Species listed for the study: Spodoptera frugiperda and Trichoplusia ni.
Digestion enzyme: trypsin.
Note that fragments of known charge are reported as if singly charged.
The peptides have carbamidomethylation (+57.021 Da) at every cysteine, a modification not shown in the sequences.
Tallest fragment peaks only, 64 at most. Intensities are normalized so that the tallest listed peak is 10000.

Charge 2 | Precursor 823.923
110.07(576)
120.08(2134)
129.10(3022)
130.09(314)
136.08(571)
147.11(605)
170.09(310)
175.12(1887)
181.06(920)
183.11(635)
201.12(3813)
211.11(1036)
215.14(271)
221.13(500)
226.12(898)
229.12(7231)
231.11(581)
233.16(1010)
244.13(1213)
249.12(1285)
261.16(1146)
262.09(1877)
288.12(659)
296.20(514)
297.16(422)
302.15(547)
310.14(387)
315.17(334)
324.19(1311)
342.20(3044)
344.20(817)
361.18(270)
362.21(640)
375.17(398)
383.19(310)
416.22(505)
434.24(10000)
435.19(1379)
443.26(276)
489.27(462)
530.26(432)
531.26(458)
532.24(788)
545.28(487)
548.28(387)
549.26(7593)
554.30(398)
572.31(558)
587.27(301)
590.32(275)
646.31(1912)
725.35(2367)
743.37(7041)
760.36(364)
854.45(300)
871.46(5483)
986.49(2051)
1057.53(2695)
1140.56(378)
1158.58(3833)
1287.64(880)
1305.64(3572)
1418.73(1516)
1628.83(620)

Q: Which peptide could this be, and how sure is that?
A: EVIFTADKPPN[Deamidated]SATR - 98%

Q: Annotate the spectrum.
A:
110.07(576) none
120.08(2134) imm. F
129.10(3022) none
130.09(314) none
136.08(571) none
147.11(605) none
170.09(310) none
175.12(1887) y1
181.06(920) none
183.11(635) none
201.12(3813) a2
211.11(1036) b2-H2O
215.14(271) none
221.13(500) int. FT-CO
226.12(898) none
229.12(7231) b2
231.11(581) int. FT-H2O
233.16(1010) int. IF-CO
244.13(1213) int. DK
249.12(1285) int. FT
261.16(1146) int. IF
262.09(1877) none
288.12(659) int. TAD
296.20(514) none
297.16(422) none
302.15(547) none
310.14(387) int. PPN[Deamidated]
315.17(334) int. ADK
324.19(1311) b3-H2O
342.20(3044) b3
344.20(817) int. IFT-H2O
361.18(270) none
362.21(640) int. IFT
375.17(398) none
383.19(310) none
416.22(505) int. TADK
434.24(10000) y4
435.19(1379) int. FTAD
443.26(276) none
489.27(462) b4
530.26(432) none
531.26(458) y5-H2O
532.24(788) y5-NH3
545.28(487) none
548.28(387) none
549.26(7593) y5
554.30(398) none
572.31(558) b5-H2O
587.27(301) none
590.32(275) b5
646.31(1912) y6
725.35(2367) y7-H2O
743.37(7041) y7
760.36(364) none
854.45(300) none
871.46(5483) y8
986.49(2051) y9
1057.53(2695) y10
1140.56(378) y11-H2O
1158.58(3833) y11
1287.64(880) y12-H2O
1305.64(3572) y12
1418.73(1516) y13
1628.83(620) none

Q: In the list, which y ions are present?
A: y1, y4, y5, y6, y7, y8, y9, y10, y11, y12 and y13.

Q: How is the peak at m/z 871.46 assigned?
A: The identity of the m/z 871.46 peak is y8: the last 8 residues (KPPNSATR), charge 1+.

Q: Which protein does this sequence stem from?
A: Staphylococcal nuclease domain-containing protein 1 (SFRICE_007818, A0A2H1W6B7, Spodoptera frugiperda), residues 82 to 96 (not unique: other genes encoding it, 1).